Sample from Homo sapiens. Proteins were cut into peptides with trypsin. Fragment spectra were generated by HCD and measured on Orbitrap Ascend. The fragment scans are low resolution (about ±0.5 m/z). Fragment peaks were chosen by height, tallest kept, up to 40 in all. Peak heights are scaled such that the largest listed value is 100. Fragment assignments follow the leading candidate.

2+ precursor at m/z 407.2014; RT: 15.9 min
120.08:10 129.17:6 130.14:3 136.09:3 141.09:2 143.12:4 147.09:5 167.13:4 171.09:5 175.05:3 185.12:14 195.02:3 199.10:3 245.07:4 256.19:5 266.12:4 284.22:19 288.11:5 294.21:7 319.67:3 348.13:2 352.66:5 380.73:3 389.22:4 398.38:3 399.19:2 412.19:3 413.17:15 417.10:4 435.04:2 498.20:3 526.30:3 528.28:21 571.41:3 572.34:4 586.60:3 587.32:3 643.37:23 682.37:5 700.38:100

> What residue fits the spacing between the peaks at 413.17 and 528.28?
Observed 115.11, residue mass 115.03, matched to aspartate (D).

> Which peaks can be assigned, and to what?
185.12: y1 +R(+10); 284.22: y2 +V; 413.17: y3 +E; 528.28: y4 +D; 643.37: y5 +D; 700.38: y6 +G; 171.09: b2 +LG; 167.13: y1-H2O; 682.37: y6-H2O; 143.12: a2

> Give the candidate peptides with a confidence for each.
{"LGDDEVR(+10)": 0.99}

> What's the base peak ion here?
m/z 700.38 represents y6, namely the last 6 residues (GDDEVR), charge 1+.

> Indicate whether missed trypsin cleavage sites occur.
The peptide contains none.

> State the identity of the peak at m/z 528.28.
The peak at m/z 528.28 is y4: the last 4 residues (DEVR), charge 1+.

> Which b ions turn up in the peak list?
b2.